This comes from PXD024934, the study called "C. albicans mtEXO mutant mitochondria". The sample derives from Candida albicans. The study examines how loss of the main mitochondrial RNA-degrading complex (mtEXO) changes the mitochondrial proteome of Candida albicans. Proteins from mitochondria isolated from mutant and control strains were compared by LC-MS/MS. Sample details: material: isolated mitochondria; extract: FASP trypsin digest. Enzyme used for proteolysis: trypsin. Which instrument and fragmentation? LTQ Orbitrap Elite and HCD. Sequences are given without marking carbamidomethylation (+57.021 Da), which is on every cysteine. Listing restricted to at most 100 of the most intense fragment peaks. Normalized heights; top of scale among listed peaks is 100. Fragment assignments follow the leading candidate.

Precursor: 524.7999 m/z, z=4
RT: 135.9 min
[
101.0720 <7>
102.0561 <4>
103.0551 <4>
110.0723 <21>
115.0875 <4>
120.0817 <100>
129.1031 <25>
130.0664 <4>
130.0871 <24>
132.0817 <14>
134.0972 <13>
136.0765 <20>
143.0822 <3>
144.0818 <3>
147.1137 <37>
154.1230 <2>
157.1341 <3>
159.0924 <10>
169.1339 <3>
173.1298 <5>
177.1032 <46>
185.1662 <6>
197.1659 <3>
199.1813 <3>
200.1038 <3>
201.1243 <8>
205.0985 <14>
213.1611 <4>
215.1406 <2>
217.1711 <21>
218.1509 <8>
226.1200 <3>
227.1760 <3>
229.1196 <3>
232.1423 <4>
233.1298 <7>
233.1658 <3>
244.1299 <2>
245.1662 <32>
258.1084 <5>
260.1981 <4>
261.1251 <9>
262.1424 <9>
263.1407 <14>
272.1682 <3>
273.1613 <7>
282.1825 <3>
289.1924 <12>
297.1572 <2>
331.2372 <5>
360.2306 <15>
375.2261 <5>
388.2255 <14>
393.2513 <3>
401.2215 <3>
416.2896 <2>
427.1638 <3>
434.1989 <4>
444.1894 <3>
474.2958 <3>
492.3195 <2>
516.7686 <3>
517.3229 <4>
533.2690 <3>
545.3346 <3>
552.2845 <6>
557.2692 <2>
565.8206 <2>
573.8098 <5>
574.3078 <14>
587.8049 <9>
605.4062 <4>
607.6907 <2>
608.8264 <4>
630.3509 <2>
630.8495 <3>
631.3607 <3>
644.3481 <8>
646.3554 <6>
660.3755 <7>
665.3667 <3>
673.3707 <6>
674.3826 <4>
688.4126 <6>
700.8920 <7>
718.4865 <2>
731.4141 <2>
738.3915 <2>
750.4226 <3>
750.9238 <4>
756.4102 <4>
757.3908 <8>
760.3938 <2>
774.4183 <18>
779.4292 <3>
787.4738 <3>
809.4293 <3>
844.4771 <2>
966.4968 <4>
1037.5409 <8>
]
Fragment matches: imm(F) 120.0817, a2 177.1032, y1 147.1137, y1-H2O 129.1031, y1-NH3 130.0871, imm(H) 110.0723, int(LVF) 360.2306, b2 205.0985, imm(Q) 101.0720, y5 605.4062, y17+++ 631.3607, y3 393.2513, y16+++ 607.6907, y4 492.3195, y6 718.4865
What it could be:
  GFAAQIRPGDLDHLLVFVK [90%]
PTMs: none
Monoisotopic mass: 2095.1578 Da
Error: +6.0 ppm
Share of listed intensity explained: 39%
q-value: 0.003
Protein: Ist2p (IST2, A0A1D8PE41)
Position in protein: 45-63
Organism: Candida albicans